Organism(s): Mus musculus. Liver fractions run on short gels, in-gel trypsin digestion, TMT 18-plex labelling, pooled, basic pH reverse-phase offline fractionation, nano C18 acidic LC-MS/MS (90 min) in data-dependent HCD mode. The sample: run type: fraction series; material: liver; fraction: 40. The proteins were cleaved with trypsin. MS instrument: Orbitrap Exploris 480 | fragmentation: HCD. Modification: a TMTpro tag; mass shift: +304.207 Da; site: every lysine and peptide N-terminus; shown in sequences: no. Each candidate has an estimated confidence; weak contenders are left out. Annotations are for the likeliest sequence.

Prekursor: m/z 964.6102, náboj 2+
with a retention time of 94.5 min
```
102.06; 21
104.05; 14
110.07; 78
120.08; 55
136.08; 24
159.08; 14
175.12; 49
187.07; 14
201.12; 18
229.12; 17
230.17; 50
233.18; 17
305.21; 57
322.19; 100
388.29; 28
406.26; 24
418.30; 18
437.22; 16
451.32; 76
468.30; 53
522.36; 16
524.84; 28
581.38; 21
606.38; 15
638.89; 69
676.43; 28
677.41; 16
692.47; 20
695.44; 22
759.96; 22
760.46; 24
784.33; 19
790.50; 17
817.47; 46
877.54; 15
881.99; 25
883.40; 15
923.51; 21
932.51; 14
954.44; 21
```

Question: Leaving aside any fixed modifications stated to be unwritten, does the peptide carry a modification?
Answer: No, there is none to report.

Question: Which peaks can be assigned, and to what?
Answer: 451.32 is y1; 305.21 is tag ion; 120.08 is F immonium; 468.30 is y6-NH3++; 406.26 is b1; 692.47 is y4; 790.50 is b5; 677.41 is b4; 522.36 is y2; 877.54 is b6; 606.38 is b3

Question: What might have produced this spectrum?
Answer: TISALSVFLGLAK
Chance of being right: 99%
Alternatives: nothing close

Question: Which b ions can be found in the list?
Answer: b1, b3, b4, b5 and b6.

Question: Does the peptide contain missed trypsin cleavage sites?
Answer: It has none.